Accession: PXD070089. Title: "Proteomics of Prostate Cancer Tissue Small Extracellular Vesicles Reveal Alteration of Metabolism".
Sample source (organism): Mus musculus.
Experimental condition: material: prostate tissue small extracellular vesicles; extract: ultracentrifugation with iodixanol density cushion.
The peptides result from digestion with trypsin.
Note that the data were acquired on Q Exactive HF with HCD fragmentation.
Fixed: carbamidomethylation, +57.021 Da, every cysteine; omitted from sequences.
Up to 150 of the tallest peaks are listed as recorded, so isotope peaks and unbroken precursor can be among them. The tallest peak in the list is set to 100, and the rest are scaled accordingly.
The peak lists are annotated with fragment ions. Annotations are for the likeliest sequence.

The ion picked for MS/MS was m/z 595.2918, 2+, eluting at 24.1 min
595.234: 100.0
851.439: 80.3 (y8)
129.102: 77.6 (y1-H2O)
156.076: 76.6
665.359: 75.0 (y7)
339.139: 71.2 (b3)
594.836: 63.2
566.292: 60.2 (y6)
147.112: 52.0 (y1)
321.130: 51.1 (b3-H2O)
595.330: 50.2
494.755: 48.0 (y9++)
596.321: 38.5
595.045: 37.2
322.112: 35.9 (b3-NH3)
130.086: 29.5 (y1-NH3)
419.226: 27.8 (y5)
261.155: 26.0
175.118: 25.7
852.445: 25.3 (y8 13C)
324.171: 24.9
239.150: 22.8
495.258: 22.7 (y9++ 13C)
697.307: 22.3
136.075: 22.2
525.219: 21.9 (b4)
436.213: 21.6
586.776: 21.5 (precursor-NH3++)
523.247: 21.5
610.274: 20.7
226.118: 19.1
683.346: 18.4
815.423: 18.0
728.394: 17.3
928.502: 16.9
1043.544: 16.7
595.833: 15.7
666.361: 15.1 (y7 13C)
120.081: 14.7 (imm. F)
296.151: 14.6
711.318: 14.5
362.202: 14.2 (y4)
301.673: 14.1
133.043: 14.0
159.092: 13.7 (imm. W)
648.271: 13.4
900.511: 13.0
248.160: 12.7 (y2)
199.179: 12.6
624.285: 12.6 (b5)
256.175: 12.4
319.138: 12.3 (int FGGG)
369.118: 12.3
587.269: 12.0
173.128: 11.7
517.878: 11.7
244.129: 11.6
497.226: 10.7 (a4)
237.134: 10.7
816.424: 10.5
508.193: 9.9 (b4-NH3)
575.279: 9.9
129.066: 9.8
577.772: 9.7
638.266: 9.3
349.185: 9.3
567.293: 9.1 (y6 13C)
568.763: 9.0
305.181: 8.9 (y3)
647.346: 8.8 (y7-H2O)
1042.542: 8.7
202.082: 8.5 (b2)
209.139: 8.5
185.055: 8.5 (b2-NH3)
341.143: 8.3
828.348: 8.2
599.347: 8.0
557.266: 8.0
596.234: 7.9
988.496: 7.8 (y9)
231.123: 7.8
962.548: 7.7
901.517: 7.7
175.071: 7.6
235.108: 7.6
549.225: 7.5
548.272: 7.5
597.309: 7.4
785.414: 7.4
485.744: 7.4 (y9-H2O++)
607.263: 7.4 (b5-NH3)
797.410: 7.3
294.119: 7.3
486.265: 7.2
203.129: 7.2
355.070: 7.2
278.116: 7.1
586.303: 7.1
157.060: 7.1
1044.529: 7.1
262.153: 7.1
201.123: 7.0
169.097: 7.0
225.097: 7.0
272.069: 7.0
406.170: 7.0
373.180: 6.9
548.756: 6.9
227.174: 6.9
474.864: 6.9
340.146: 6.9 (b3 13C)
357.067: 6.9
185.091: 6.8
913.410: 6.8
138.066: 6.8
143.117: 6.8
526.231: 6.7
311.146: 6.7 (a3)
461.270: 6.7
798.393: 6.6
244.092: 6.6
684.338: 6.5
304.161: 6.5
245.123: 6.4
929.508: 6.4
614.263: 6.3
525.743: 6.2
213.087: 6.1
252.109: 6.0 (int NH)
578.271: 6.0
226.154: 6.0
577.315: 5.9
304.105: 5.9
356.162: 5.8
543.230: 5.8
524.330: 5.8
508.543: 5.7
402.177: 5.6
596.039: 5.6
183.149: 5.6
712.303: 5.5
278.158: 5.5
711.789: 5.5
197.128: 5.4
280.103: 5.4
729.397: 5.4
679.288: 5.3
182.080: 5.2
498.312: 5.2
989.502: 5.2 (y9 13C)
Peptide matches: {"SNHWVFGGGTK": "99%"}
PTMs: none | Monoisotopic mass: 1188.5676 Da | Mass error: +1.2 ppm | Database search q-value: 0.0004 | Neutral mass: 1188.569 Da | Specificity: one end was not made by the enzyme | Order taken from the database: S1-N2